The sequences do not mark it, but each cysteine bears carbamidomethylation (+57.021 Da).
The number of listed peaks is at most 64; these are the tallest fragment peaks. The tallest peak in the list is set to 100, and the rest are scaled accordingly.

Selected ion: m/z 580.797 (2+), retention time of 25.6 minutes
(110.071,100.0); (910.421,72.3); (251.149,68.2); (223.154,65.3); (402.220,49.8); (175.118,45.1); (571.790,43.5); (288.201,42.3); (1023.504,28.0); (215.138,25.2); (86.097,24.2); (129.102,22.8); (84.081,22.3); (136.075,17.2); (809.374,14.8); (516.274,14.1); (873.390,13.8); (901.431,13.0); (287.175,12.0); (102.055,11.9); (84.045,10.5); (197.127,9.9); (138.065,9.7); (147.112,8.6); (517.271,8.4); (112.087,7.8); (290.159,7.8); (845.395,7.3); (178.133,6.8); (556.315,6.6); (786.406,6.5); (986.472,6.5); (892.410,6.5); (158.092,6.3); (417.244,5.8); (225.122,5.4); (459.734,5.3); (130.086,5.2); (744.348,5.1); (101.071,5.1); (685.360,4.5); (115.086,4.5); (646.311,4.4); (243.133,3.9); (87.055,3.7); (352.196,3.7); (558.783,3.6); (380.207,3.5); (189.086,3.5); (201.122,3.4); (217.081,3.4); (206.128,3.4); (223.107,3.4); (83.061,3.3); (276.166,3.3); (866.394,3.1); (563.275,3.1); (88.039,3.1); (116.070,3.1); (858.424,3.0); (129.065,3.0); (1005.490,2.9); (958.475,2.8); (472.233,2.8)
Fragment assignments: y1 at 175.118 | y2 at 288.201 | y3 at 417.244 | y4^2 at 287.175 | y6^2 at 402.220 | y7^2 at 459.734 | y8^2 at 516.274 | b2 at 243.133 | b6 at 744.348 | b7 at 873.390 | b8 at 986.472 | y1-17 at 158.092 | y4-17 at 556.315 | y5-17 at 685.360 | y6-17 at 786.406 | y7-17 at 901.431 | b2-18 at 225.122 | a1 at 102.055 | a2 at 215.138 | a7 at 845.395 | a8 at 958.475 | precursor-18^2 at 571.790 | immonium E-18 at 84.045 | immonium L/I at 86.097 | immonium D at 88.039 | immonium R-17 at 112.087
Shortlist: {"ELDTERELR": 0.99}
Elemental formula: C47H81N15O19 | Theoretical neutral mass: 1159.5833 Da | Intensity explained: 41% | Cleavages seen: 7 of 8 | Taxon: Sparus aurata | Residues the ladder does not order: T4-E5

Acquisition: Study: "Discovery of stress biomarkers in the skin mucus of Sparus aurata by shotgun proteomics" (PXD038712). The biological source of the sample is Sparus aurata. The protein sample was treated with trypsin for digestion. The peptides were measured on Q Exactive.